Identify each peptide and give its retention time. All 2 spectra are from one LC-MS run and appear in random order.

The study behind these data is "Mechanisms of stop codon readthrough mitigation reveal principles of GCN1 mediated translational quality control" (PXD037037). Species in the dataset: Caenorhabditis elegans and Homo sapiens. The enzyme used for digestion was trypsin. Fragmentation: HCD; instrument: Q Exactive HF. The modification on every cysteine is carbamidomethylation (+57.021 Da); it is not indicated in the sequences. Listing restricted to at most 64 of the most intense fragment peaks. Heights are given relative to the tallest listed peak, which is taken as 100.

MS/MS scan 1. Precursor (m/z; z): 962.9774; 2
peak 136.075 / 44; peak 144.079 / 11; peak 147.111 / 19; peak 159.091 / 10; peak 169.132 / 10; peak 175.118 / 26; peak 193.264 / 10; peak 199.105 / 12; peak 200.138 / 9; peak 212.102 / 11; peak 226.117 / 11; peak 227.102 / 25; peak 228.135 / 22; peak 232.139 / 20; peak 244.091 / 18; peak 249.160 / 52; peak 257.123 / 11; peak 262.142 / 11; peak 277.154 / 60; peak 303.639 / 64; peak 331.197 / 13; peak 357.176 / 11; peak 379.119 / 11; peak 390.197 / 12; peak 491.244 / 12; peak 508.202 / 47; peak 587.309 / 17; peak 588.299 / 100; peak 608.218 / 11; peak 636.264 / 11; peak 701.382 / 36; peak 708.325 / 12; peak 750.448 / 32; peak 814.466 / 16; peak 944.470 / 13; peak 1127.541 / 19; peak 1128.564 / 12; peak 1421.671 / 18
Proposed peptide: YLVQDTDEFILPTGAN[Deamidated]K (0.98)
Marked peaks: 136.075 = Y immonium, 147.111 = y1+, 199.105 = internal PT, 200.138 = internal VQ-CO, 228.135 = internal VQ, 244.091 = internal QD, 249.160 = a2+, 262.142 = y2+, 277.154 = b2+, 390.197 = y4+, 491.244 = y5+, 588.299 = y6+, 701.382 = y7+, 814.466 = y8+, 1421.671 = y13+
Elution time: 94.3 minutes

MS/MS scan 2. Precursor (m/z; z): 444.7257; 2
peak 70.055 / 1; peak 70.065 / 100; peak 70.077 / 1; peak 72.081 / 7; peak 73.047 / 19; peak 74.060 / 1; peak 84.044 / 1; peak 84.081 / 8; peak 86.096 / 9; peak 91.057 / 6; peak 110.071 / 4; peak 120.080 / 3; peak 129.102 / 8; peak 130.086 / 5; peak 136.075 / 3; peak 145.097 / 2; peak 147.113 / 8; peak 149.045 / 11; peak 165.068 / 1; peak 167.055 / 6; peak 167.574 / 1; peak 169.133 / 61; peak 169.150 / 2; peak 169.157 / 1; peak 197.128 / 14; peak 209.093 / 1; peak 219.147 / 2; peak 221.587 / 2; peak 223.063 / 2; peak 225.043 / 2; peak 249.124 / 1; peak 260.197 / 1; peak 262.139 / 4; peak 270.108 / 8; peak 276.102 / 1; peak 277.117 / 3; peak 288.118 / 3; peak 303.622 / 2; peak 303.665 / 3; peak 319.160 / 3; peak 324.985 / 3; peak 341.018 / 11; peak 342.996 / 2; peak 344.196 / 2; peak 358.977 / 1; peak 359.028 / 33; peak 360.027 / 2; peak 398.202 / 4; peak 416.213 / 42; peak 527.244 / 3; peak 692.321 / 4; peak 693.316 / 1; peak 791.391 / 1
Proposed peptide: PVFEPGDK (0.99)
Marked peaks: 70.065 = P immonium, 72.081 = V immonium, 84.044 = E-H2O immonium, 84.081 = K-NH3 immonium, 120.080 = F immonium, 129.102 = y1-H2O+, 130.086 = y1-NH3+, 147.113 = y1+, 169.133 = a2+, 197.128 = b2+, 249.124 = internal FE-CO, 262.139 = y2+, 270.108 = internal PGD, 277.117 = internal FE, 319.160 = y3+, 344.196 = b3+, 398.202 = y4-H2O+, 416.213 = y4+, 527.244 = y5-H2O+, 692.321 = y6+, 791.391 = y7+
Elution time: 31.0 minutes